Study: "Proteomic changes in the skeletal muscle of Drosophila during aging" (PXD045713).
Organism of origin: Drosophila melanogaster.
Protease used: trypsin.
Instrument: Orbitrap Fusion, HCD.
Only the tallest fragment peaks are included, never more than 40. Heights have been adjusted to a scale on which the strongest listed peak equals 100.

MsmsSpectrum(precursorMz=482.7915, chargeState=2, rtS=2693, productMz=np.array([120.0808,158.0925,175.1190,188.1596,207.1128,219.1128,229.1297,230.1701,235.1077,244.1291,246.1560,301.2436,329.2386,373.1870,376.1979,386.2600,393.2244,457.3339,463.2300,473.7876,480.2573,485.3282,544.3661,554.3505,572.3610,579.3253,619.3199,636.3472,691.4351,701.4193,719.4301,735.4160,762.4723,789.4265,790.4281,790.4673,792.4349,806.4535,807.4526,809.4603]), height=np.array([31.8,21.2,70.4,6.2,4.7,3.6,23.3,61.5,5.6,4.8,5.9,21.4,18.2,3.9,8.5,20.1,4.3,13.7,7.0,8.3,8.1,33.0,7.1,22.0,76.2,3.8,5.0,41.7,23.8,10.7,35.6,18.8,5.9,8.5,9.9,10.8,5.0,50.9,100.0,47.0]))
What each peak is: y1 175.1190, y2 246.1560, y3 393.2244, y4 480.2573, y5 579.3253, y6 636.3472, b1 329.2386, b2 386.2600, b3 485.3282, b4 572.3610, b5 719.4301, b6 790.4673, y1-NH3 158.0925, y2-NH3 229.1297, y3-NH3 376.1979, y4-NH3 463.2300, y6-NH3 619.3199, b4-H2O 554.3505, b5-H2O 701.4193, a1 301.2436, a3 457.3339, a4 544.3661, a5 691.4351, a6 762.4723, precursor-H2O++ 473.7876, int(SF-CO) 207.1128, int(FA) 219.1128, int(SF) 235.1077, int(GVS) 244.1291, immonium F 120.0808, whole tag 230.1701
Proposed peptide: (+229.16)-VGVSFAR
Estimated confidence: 0.99
Modifications: a TMT 6/10/11-plex tag on the N-terminus | Chemical formula: C41[13C]4H74N11[15N]O11 | Theoretical neutral mass: 963.5705 Da | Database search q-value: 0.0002 | Neutral mass: 963.568 Da | Residues whose order the peaks leave open: none